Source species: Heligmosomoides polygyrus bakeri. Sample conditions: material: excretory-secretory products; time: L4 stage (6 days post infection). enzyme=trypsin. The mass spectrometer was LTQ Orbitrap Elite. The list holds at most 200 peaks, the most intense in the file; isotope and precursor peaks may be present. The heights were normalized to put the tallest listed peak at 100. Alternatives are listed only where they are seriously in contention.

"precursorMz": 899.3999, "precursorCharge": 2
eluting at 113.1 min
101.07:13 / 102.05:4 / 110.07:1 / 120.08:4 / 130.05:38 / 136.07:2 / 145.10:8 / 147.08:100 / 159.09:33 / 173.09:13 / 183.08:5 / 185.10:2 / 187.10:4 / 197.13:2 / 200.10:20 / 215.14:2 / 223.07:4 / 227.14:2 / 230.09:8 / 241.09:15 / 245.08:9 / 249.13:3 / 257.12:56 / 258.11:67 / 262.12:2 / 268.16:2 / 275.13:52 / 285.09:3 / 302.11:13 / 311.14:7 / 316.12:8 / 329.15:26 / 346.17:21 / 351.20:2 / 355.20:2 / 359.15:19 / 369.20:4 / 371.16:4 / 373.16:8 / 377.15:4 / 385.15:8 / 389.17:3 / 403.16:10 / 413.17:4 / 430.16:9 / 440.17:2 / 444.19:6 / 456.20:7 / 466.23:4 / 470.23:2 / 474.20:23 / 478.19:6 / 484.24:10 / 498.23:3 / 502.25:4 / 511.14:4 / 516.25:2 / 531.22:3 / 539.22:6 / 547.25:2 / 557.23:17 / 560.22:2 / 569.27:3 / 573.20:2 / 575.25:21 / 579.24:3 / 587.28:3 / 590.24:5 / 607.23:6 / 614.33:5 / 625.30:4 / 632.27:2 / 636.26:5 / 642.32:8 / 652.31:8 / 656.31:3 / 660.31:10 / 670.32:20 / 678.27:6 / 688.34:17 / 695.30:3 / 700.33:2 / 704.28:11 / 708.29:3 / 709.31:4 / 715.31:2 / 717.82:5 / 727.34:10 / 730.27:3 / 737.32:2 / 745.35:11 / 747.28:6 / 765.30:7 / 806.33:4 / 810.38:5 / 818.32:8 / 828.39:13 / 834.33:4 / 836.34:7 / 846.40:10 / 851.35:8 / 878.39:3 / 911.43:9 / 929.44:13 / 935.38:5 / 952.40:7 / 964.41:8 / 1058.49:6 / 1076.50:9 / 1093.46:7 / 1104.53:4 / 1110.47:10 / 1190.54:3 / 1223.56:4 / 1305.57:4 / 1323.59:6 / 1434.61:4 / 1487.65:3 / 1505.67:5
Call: TAWDTLGTTFNDEAQQ, high
PTMs: none | Molecular formula: C77H112N20O30 | Theoretical neutral mass: 1796.7853 Da | Mass error: -0.0 ppm | Intensity explained: 69% | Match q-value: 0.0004 | Measured neutral mass: 1796.785 Da
Ion assignments: 101.07 = immonium Q, 120.08 = immonium F, 130.05 = y1-NH3, 145.10 = a2, 147.08 = y1, 159.09 = immonium W, 173.09 = b2, 197.13 = internal TL-H2O, 200.10 = internal AQ, 215.14 = internal TL, 257.12 = y2-H2O, 258.11 = y2-NH3, 262.12 = internal FN, 275.13 = y2, 302.11 = internal WD, 329.15 = y3-NH3, 346.17 = y3, 377.15 = internal FND, 385.15 = internal WDT-H2O, 403.16 = internal WDT, 430.16 = internal NDEA, 474.20 = b4, 478.19 = internal TFND, 516.25 = internal WDTL, 547.25 = a5, 557.23 = b5-H2O, 575.25 = b5, 590.24 = y5, 670.32 = b6-H2O, 688.34 = b6, 704.28 = y6, 727.34 = b7-H2O, 745.35 = b7, 828.39 = b8-H2O, 834.33 = y7-NH3, 846.40 = b8, 851.35 = y7, 929.44 = b9-H2O, 935.38 = y8-NH3, 952.40 = y8, 1076.50 = b10-H2O, 1093.46 = y10-NH3, 1110.47 = y10, 1190.54 = b11-H2O, 1223.56 = y11, 1305.57 = b12-H2O, 1323.59 = b12, 1434.61 = b13-H2O, 1505.67 = b14-H2O